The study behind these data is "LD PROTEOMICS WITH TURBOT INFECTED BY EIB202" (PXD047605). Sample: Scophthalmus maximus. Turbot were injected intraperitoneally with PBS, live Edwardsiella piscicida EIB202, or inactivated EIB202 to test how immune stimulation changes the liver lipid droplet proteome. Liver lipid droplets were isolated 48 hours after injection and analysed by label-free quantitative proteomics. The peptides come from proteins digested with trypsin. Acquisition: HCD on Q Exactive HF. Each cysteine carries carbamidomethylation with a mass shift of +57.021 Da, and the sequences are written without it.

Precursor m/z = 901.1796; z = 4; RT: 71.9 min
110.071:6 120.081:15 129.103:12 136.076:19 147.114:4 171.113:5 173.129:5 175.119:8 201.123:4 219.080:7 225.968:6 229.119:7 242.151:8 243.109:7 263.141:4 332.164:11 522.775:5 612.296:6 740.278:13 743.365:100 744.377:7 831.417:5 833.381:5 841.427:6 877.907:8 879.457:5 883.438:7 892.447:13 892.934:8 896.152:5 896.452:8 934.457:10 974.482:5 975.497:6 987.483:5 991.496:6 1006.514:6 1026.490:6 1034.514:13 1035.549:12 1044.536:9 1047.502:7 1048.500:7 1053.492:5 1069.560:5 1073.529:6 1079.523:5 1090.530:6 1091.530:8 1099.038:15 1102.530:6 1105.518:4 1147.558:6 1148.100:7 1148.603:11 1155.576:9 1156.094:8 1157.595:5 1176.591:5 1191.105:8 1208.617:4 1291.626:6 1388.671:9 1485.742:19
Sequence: M[+15.9949]ALIQM[+15.9949]GSVEEAIESLIEFHNHDLGENHHLR - 90%
Precursor error: -5.5 ppm; Explained intensity: 26%; Bonds covered: 12 of 30; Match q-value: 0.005; Precursor neutral mass: 3600.689 Da; Stretches of unproven order: M1-A2, I4-E11, S15-L16, E18-H22, L24-H29
Ions assigned: 175.119 -> y_1; 975.497 -> y_8; 1090.530 -> y_9; 877.907 -> y_14++; 934.457 -> y_15++; 1034.514 -> y_17++; 1099.038 -> y_18++; 1155.576 -> y_19++; 1191.105 -> y_20++; 219.080 -> b_2; 332.164 -> b_3; 1105.518 -> b_29+++; 1073.529 -> y_9-NH3; 1388.671 -> b_13-NH3; 110.071 -> imm(H); 120.081 -> imm(F); 1091.530 -> y_9 M+1